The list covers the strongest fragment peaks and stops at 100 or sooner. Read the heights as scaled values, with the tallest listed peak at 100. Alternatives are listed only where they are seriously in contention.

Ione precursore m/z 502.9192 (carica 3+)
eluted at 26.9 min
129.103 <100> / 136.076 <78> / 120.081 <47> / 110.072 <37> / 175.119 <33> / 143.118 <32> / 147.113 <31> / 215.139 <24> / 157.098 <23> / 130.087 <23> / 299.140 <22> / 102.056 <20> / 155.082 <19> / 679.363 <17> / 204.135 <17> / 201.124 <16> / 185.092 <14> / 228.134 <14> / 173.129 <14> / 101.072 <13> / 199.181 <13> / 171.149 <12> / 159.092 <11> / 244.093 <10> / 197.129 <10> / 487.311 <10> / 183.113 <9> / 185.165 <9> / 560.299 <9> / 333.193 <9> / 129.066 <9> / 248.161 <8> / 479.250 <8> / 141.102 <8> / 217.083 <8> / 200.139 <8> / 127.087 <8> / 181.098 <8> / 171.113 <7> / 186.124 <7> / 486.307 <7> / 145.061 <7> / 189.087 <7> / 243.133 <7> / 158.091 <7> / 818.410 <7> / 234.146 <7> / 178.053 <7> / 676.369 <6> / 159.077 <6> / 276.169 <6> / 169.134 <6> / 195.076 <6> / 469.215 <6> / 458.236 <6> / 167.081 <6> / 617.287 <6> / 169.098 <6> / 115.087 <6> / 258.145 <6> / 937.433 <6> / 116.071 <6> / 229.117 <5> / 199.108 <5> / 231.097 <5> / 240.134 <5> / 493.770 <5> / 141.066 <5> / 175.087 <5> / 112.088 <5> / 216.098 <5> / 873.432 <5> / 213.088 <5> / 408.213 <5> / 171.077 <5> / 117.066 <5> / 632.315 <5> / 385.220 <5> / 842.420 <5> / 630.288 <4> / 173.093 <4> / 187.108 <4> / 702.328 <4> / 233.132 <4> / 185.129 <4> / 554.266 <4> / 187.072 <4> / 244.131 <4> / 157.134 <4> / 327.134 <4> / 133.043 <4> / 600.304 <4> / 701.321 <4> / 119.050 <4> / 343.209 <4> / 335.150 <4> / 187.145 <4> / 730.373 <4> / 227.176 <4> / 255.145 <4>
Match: SGVGVAVTM[Oxidation]EPC[Carbamidomethyl]RK (0.90)
Molecular formula: C61H107N19O21S2
Calculated monoisotopic mass: 1505.7330 Da
Mass error: +1.8 ppm
Intensity explained: 22%
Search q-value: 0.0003
Source protein: Kelch-like ECH-associated protein 1 (KEAP1, Q14145)
Protein positions: 602-615
Fragment assignments: 147.113: y1, 560.299: y4, 937.433: y7, 469.215: y7++, 554.266: y9++, 632.315: y11++, 145.061: b2, 244.131: b3, 818.410: b9, 129.103: y1-H2O, 130.087: y1-NH3, 873.432: y7-CH4SO, 117.066: a2, 102.056: Imm-E, 112.088: Imm-R-NH3, 133.043: Imm-C(cam)

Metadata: Sample conditions: organism: Homo sapiens; hepatitis C virus; strain: Huh7.5; material: cell lysate streptavidin pull-down; extract: biotinylated proteins, streptavidin enrichment, in-gel trypsin digest. The digest was prepared with trypsin. Acquired on Q Exactive with HCD.